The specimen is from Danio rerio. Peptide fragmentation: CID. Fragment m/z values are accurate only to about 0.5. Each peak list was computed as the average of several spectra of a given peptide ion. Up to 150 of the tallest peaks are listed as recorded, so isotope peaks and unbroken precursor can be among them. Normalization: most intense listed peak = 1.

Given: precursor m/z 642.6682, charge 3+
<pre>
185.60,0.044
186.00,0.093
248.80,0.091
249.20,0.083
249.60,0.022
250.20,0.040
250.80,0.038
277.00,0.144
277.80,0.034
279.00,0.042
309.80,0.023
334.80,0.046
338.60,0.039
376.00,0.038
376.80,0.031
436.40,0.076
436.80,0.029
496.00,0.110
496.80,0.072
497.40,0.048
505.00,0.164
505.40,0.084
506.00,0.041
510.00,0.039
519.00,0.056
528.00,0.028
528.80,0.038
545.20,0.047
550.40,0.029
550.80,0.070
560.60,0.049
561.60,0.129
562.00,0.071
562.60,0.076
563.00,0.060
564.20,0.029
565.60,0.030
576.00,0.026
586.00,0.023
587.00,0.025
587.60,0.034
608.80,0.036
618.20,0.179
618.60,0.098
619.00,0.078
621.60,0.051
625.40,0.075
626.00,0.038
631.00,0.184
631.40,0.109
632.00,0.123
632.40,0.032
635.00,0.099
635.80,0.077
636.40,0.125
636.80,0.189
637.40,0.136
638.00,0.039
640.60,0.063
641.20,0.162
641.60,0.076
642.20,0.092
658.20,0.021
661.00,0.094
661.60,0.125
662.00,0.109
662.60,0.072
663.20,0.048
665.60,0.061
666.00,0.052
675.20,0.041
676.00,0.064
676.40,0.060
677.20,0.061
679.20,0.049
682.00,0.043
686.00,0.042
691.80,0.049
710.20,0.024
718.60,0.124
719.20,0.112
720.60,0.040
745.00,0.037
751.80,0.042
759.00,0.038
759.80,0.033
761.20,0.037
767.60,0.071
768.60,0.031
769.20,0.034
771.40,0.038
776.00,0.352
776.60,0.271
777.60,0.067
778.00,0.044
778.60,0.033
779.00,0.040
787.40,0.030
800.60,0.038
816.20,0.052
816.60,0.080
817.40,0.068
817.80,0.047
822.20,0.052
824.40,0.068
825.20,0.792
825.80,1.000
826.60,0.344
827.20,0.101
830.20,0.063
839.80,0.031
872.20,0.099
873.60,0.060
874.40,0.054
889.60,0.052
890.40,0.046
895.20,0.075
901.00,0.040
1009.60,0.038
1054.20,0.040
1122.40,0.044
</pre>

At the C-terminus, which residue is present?
R (arginine).

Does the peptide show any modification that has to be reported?
Yes. Modification entry: carbamidomethylation on C15.

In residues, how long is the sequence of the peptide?
16 residues long.

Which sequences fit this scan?
FEVNNSLLHPVIVEC[Carbamidomethyl]R (near certain)

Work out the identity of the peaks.
249.20  a2
277.00  b2
505.40  y8++
618.20  y10++
636.80  p-H2O+++
662.00  y11++
676.40  y5
719.20  y12++
776.00  y13++
816.60  y14-H2O++
825.80  y14++
1009.60  y8

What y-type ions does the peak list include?
y5, y8, y10, y11, y12, y13 and y14.